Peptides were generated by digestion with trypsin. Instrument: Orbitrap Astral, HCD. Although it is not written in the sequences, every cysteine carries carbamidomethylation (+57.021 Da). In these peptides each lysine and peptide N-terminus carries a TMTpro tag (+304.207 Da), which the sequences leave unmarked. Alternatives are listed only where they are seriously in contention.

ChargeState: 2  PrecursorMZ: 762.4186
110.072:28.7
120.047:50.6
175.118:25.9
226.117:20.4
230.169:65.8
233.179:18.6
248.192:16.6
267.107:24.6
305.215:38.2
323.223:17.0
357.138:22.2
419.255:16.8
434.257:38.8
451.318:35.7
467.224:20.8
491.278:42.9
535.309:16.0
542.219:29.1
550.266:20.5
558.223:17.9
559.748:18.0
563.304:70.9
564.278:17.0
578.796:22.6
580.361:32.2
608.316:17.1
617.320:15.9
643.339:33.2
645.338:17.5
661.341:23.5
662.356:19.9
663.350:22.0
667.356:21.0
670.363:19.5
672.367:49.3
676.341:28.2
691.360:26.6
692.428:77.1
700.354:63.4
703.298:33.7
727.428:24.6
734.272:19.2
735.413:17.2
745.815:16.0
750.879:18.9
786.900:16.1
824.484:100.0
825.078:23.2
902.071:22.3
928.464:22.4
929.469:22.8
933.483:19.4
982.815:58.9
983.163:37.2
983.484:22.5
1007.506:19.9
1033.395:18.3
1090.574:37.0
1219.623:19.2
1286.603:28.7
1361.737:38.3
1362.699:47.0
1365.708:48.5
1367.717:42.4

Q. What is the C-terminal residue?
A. K = lysine.

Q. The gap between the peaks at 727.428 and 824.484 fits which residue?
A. The gap amounts to 97.056; the matching residue is proline (P) at residue mass 97.053.

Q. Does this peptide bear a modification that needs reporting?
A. No.

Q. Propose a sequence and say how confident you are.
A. EEHPFEK 0.99

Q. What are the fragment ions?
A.
110.072  immonium H
305.215  whole tag
434.257  b1
451.318  y1
535.309  a2
563.304  b2
580.361  y2
672.367  a3
700.354  b3
727.428  y3
824.484  y4
1090.574  y6

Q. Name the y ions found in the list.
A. y1, y2, y3, y4 and y6.

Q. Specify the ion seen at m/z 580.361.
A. m/z 580.361: y2, the last 2 residues (EK), charge 1+.

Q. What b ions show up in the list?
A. b1, b2 and b3.

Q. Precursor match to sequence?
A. Computed m/z 762.4211, giving -3.3 ppm error.